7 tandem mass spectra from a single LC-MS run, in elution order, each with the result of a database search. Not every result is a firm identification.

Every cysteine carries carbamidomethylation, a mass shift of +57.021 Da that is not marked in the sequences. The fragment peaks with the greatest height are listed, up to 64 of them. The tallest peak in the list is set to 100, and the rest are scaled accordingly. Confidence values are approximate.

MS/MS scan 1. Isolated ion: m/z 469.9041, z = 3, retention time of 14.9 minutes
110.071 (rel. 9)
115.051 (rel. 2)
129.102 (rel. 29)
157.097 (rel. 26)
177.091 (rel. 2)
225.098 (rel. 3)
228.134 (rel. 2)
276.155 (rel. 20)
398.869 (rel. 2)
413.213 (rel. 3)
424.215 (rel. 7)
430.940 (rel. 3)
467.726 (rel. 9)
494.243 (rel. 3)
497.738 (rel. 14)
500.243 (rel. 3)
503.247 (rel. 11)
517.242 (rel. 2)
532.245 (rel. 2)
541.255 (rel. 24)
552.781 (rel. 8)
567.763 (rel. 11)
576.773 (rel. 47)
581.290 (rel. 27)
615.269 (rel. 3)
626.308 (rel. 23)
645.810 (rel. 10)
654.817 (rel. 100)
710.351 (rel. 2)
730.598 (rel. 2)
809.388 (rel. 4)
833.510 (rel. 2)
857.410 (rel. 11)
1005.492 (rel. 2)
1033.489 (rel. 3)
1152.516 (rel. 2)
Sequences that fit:
- VGVASHK[GG]DSHKE - high, 99%
Modifications: a diglycine remnant of ubiquitin on K7
Theoretical neutral mass: 1406.6902 Da
Share of listed intensity explained: 78%
Source protein: Protein S100-A8 (S100a8, P27005)
Measured neutral mass: 1406.690 Da
Peak annotations:
* 276.155 = y2 +KE
* 413.213 = y3 +H
* 500.243 = y4 +S
* 615.269 = y5 +D
* 857.410 = y6 +K[GG]
* 497.738 = y7^2 +H
* 541.255 = y8^2 +S
* 576.773 = y9^2 +A
* 626.308 = y10^2 +V
* 654.817 = y11^2 +G
* 157.097 = b2 +VG
* 532.245 = y8-H2O^2
* 567.763 = y9-H2O^2
* 645.810 = y11-H2O^2
* 129.102 = a2
* 225.098 = int(SH)
* 228.134 = int(GVA)
* 110.071 = Imm-H

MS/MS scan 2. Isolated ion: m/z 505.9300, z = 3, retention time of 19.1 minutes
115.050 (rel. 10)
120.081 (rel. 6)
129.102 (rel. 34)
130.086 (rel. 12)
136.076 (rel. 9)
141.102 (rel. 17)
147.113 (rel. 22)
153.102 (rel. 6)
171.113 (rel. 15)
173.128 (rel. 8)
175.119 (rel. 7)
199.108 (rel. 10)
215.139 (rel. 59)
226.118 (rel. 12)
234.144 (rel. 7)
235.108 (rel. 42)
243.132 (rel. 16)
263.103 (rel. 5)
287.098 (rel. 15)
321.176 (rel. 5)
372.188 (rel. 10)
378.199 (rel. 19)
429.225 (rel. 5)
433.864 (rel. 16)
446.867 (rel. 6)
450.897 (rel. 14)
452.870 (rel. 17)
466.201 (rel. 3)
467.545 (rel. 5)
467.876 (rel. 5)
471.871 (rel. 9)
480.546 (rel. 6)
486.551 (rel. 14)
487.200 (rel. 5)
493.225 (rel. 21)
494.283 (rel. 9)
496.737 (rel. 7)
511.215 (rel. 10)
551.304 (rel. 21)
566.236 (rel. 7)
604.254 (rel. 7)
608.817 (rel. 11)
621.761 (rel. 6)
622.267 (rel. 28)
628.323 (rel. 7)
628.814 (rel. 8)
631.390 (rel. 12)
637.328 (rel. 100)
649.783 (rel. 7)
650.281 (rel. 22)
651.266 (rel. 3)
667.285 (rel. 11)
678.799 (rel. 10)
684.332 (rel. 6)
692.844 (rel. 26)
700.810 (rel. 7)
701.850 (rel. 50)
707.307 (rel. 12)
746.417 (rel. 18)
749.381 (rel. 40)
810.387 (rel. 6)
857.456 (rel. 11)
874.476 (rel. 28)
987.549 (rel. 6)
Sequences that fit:
- LEGDNIQDKNK[GG]K - low, 50%
- LEGDNIQDK[GG]NKK - low, 45%
Same sequence; the site is what is uncertain.
Source protein: Staphylococcal nuclease domain-containing protein 1 (Snd1, Q78PY7)
Measured neutral mass: 1514.768 Da
Peak annotations for the leading candidate:
* 147.113 = y1 +K
* 631.390 = y4 +KNK[GG]
* 746.417 = y5 +D
* 874.476 = y6 +Q
* 987.549 = y7 +I
* 494.283 = y7^2
* 551.304 = y8^2 +N
* 608.817 = y9^2 +D
* 637.328 = y10^2 +G
* 701.850 = y11^2 +E
* 243.132 = b2 +LE
* 129.102 = y1-H2O
* 130.086 = y1-NH3
* 857.456 = y6-NH3
* 429.225 = y6-NH3^2
* 628.323 = y10-H2O^2
* 628.814 = y10-NH3^2
* 692.844 = y11-H2O^2
* 511.215 = b5-H2O
* 215.139 = a2
* 287.098 = int(GDN)
* 372.188 = int(QDK)

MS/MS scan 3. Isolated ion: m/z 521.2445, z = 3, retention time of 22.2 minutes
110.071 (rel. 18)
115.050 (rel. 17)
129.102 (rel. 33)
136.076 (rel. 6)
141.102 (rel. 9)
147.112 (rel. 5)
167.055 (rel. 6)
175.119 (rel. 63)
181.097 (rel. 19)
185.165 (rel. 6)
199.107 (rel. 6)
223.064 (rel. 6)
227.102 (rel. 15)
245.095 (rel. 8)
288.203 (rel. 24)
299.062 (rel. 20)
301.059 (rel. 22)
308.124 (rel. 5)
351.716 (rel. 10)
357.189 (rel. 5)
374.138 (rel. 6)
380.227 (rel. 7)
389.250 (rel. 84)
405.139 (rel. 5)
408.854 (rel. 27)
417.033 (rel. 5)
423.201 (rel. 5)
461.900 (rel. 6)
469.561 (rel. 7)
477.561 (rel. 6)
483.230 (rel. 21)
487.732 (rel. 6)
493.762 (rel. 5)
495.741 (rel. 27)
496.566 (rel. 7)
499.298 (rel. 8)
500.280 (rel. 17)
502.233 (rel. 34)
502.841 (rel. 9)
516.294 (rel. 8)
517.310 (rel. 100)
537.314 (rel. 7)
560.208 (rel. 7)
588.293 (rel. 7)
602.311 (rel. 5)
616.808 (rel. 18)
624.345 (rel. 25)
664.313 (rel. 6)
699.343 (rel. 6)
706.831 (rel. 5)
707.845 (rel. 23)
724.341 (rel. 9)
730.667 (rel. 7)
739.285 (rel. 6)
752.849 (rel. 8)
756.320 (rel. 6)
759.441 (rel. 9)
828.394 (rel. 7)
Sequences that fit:
- M[Oxidation]PEADENK[GG]QTIR - fairly high, 90%
Modifications: oxidation on M1 and a diglycine remnant of ubiquitin on K8
Theoretical neutral mass: 1560.7202 Da
Share of listed intensity explained: 48%
Source protein: G1/S-specific cyclin-D1 (Ccnd1, P25322)
Measured neutral mass: 1560.712 Da
Peak annotations:
* 175.119 = y1 +R
* 288.203 = y2 +I
* 389.250 = y3 +T
* 517.310 = y4 +Q
* 759.441 = y5 +K[GG]
* 380.227 = y5^2
* 707.845 = y11^2
* 245.095 = b2 +M[Oxidation]P
* 374.138 = b3 +E
* 560.208 = b5 +AD
* 499.298 = y4-H2O
* 500.280 = y4-NH3
* 699.343 = y11-NH3^2
* 181.097 = b2-CH4SO
* 739.285 = b7-CH4SO
* 199.107 = int(PE-CO)
* 227.102 = int(PE)
* 357.189 = int(NK[GG])

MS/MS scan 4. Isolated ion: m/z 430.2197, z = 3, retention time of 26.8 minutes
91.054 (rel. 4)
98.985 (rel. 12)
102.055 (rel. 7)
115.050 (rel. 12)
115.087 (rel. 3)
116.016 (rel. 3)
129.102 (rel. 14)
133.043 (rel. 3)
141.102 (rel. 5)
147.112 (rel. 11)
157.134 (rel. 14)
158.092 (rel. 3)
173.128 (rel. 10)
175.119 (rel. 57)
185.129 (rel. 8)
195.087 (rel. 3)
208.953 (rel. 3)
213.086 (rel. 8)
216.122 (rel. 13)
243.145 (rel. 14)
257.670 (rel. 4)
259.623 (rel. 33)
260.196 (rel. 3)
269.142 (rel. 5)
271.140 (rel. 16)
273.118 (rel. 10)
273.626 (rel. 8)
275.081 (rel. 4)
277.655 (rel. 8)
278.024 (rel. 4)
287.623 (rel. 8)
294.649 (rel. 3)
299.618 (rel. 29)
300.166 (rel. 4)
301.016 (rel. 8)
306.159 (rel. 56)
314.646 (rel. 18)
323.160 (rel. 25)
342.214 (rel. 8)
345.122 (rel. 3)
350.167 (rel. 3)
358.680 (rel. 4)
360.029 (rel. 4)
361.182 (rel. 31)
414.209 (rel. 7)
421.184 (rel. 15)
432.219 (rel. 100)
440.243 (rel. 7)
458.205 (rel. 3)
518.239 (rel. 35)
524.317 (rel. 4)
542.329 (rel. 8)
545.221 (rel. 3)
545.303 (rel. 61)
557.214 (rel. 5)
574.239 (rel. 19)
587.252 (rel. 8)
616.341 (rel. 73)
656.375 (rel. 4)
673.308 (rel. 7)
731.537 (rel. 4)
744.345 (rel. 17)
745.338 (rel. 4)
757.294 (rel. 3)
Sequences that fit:
- GK[GG]NCVAIAADR - high, 99%
Modifications: a diglycine remnant of ubiquitin on K2
Theoretical neutral mass: 1287.6354 Da
Share of listed intensity explained: 48%
Source protein: Proteasome subunit beta type-3 (Psmb3, Q9R1P1)
Measured neutral mass: 1287.637 Da
Peak annotations:
* 175.119 = y1 +R
* 361.182 = y3 +AD
* 432.219 = y4 +A
* 545.303 = y5 +I
* 616.341 = y6 +A
* 300.166 = b2 +GK[GG]
* 414.209 = b3 +N
* 574.239 = b4 +C
* 287.623 = b4^2
* 673.308 = b5 +V
* 744.345 = b6 +A
* 158.092 = y1-NH3
* 273.118 = y2-NH3
* 557.214 = b4-NH3
* 157.134 = int(AI-CO)
* 185.129 = int(AI)
* 275.081 = int(NC)
* 133.043 = Imm-C(cam)

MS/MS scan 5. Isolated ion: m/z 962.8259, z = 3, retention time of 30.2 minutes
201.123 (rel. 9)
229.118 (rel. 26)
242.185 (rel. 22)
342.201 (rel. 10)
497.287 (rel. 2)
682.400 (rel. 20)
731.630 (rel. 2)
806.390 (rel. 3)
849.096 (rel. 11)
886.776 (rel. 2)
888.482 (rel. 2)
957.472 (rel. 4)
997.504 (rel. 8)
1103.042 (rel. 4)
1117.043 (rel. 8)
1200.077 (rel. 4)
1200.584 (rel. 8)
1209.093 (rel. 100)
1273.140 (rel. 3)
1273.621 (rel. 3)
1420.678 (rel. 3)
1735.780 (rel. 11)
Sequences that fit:
- DILKPSPGK[GG]SPGTRPEDEADGKPPQR - fairly high, 90%
Modifications: a diglycine remnant of ubiquitin on K9
Theoretical neutral mass: 2885.4631 Da
Share of listed intensity explained: 89%
Source protein: Sodium- and chloride-dependent taurine transporter (Slc6a6, O35316)
Measured neutral mass: 2885.456 Da
Peak annotations:
* 497.287 = y4
* 682.400 = y6 +GK
* 997.504 = y9 +EAD
* 1117.043 = y20^2
* 1209.093 = y22^2 +PS
* 1273.140 = y23^2 +K
* 849.096 = y23^3
* 229.118 = b2 +DI
* 342.201 = b3 +L
* 1103.042 = b20^2
* 1200.077 = y22-H2O^2
* 1200.584 = y22-NH3^2
* 201.123 = a2
* 242.185 = int(LK)

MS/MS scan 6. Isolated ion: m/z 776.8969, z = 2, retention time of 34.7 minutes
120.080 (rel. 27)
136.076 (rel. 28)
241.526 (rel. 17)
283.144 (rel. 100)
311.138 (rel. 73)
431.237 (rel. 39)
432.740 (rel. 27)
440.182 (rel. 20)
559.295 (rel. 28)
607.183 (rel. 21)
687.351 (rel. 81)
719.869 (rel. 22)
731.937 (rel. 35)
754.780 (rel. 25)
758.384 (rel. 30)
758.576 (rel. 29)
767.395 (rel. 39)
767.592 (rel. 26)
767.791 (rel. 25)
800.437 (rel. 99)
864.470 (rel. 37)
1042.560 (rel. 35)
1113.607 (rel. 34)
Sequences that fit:
- FYEAK[GG]LQQQQR - high, 99%
Modifications: a diglycine remnant of ubiquitin on K5
Theoretical neutral mass: 1551.7794 Da
Share of listed intensity explained: 63%
Source protein: Pericentriolar material 1 protein (Pcm1, Q9R0L6)
Measured neutral mass: 1551.779 Da
Peak annotations:
* 431.237 = y3 +QQR
* 559.295 = y4 +Q
* 687.351 = y5 +Q
* 800.437 = y6 +L
* 1042.560 = y7 +K[GG]
* 1113.607 = y8 +A
* 311.138 = b2 +FY
* 440.182 = b3 +E
* 283.144 = a2
* 120.080 = Imm-F
* 136.076 = Imm-Y

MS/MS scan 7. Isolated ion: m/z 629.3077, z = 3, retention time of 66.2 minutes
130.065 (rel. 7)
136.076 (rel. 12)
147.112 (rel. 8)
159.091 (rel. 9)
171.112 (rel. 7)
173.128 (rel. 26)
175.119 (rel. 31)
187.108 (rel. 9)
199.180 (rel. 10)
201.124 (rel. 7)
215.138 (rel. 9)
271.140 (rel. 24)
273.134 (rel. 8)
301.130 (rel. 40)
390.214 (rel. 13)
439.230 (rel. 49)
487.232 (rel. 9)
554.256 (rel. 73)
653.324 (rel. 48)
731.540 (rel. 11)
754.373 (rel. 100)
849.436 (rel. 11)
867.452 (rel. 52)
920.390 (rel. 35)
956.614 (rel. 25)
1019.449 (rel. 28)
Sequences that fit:
- FK[GG]NWDDVLTVDYTR - high, 99%
Modifications: a diglycine remnant of ubiquitin on K2
Theoretical neutral mass: 1884.9006 Da
Share of listed intensity explained: 83%
Source protein: Protein flightless-1 homolog (Flii, Q9JJ28)
Measured neutral mass: 1884.901 Da
Peak annotations:
* 175.119 = y1 +R
* 439.230 = y3 +YT
* 554.256 = y4 +D
* 653.324 = y5 +V
* 754.373 = y6 +T
* 867.452 = y7 +L
* 390.214 = b2 +FK[GG]
* 920.390 = b6
* 1019.449 = b7 +V
* 487.232 = b3-NH3
* 173.128 = int(TV-CO)
* 201.124 = int(TV)
* 215.138 = int(LT)
* 273.134 = int(NW-CO)
* 301.130 = int(NW)
* 136.076 = Imm-Y
* 159.091 = Imm-W

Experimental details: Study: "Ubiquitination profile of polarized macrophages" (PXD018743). The analysed material came from Mus musculus. The study profiles protein ubiquitination in mouse macrophages polarized by different stimuli. Macrophages treated with PBS (control), LPS (pro-inflammatory) or IL-4 (alternative stimulation) were subjected to ubiquitin-remnant (K-ε-GG) peptide enrichment and label-free LC-MS/MS, one run per condition. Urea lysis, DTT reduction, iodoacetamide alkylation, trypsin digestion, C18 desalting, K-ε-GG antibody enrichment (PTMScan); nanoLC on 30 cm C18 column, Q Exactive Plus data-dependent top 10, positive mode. The peptides result from digestion with trypsin. Fragmentation technique: HCD.